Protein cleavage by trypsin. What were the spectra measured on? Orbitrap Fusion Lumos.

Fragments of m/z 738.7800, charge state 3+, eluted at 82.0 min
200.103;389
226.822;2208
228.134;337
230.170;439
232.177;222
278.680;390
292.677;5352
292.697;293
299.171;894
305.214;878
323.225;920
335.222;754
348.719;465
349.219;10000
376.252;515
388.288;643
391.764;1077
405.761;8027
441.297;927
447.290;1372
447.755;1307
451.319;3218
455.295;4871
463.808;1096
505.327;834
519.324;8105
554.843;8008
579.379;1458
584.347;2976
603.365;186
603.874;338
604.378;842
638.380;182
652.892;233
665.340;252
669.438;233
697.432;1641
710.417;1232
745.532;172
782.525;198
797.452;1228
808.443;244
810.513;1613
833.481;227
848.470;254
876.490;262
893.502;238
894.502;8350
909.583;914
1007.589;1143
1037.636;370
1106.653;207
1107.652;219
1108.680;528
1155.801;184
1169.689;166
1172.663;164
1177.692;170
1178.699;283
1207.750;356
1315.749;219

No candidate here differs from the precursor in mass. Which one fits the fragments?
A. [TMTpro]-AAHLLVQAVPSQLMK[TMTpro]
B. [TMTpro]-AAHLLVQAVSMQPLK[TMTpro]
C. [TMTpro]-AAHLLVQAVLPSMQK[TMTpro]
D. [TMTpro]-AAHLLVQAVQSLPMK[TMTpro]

Candidate C, [TMTpro]-AAHLLVQAVLPSMQK[TMTpro].

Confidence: 0.99
Peak annotations: QA internal at 200.103, VQ internal at 228.134, b3^2 at 292.677, VQA internal at 299.171, cleaved tag at 305.214, b4^2 at 349.219, b1 at 376.252, b5^2 at 405.761, b2 at 447.290, y5^2 at 447.755, y1 at 451.319, b6^2 at 455.295, b7^2 at 519.324, b8^2 at 554.843, y2 at 579.379, b3 at 584.347, b9^2 at 604.378, a4 at 669.438, b4 at 697.432, y3 at 710.417, a5 at 782.525, y4 at 797.452, b5 at 810.513, y5-H2O at 876.490, y5 at 894.502, b6 at 909.583, y6 at 1007.589, b7 at 1037.636, y7 at 1106.653, y7 13C at 1107.652, b8 at 1108.680, y8 at 1177.692, b9 at 1207.750